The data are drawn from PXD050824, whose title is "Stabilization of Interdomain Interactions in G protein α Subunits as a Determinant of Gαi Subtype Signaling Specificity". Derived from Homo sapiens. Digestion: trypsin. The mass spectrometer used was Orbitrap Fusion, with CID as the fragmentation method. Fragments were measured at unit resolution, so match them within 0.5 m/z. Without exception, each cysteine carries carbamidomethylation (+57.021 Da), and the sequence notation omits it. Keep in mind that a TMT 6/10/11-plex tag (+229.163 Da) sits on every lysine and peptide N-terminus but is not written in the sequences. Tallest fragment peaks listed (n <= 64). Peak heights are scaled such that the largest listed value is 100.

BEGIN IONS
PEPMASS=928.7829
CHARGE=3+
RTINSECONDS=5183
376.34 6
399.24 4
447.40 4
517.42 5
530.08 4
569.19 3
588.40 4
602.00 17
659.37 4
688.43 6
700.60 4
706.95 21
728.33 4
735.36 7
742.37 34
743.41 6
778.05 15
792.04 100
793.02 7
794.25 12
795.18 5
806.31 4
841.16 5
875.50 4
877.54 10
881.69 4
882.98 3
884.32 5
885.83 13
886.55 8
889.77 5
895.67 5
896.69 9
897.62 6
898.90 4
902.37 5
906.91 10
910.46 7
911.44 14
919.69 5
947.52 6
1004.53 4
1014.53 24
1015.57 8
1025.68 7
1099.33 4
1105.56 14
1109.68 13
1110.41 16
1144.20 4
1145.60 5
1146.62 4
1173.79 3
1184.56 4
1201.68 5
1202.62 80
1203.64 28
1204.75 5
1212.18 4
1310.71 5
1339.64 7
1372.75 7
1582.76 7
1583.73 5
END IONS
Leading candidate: NEDFAAHPGEDAVPTGPDCQAK
ID confidence: 0.99
Other possibilities: n/a
PTMs: only the fixed ones | Calculated monoisotopic mass: 2783.3227 Da | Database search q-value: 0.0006 | From protein: A-kinase anchor protein 12 (AKAP12, Q02952) | Protein positions: 1461-1482 | Species: Homo sapiens | Measured neutral mass: 2783.327 Da | Order not shown by the fragments: N1-D3, F4-A5, A6-H7, P8-D11, P17-Q20
Matched peaks: 376.34 (y1), 447.40 (y2), 588.40 (b3), 602.00 (y9^2), 706.95 (b11^2), 742.37 (b12^2), 792.04 (b13^2), 806.31 (b5), 877.54 (b6 or y15-NH3^2), 885.83 (y15^2), 910.46 (b16-H2O^2), 919.69 (b16^2), 947.52 (y6), 1004.53 (y7), 1014.53 (b7), 1015.57 (b7 M+1), 1105.56 (y8), 1184.56 (y9-H2O), 1202.62 (y9), 1203.64 (y9 M+1), 1372.75 (y11), 1582.76 (b13), 1583.73 (b13 M+1)